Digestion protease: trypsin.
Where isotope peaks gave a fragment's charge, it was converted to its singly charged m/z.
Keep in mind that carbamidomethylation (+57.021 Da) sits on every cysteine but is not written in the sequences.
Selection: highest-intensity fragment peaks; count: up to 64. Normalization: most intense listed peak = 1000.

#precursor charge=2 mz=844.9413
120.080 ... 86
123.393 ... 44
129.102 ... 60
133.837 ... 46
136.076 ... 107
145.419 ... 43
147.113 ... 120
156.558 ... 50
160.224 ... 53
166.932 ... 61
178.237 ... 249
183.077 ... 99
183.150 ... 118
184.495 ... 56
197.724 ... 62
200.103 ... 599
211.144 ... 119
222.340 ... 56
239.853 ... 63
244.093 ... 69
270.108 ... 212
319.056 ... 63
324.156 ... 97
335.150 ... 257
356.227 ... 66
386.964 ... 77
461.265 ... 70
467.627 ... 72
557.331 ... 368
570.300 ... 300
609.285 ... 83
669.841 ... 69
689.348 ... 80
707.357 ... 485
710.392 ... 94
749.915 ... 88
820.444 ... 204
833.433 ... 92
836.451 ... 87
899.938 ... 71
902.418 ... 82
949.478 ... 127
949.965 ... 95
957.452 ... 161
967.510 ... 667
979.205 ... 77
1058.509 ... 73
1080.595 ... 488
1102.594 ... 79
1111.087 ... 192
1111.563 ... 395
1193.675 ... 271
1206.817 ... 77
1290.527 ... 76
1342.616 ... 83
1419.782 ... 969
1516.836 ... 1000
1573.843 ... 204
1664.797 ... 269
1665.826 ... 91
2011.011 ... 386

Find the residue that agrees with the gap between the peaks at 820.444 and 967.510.
Between the peaks lies a gap of 147.066, matching phenylalanine (F), for which the residue mass is 147.068.

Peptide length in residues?
Length: 16 residues.

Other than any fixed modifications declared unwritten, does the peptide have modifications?
None to report.

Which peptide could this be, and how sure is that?
1. DGPPELLFIHGGHTAK (0.99)

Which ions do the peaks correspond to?
m/z 147.113: y1
m/z 570.300: y6
m/z 707.357: y7
m/z 820.444: y8
m/z 967.510: y9
m/z 1080.595: y10
m/z 1193.675: y11
m/z 1419.782: y13
m/z 710.392: y13^2
m/z 1516.836: y14
m/z 1573.843: y15
m/z 270.108: b3
m/z 609.285: b6
m/z 129.102: y1-18
m/z 689.348: y7-18
m/z 749.915: y14-18^2
m/z 324.156: internal PPE
m/z 120.080: F immonium

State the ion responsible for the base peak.
m/z 1516.836 represents y14, namely the last 14 residues (PPELLFIHGGHTAK), charge 1+.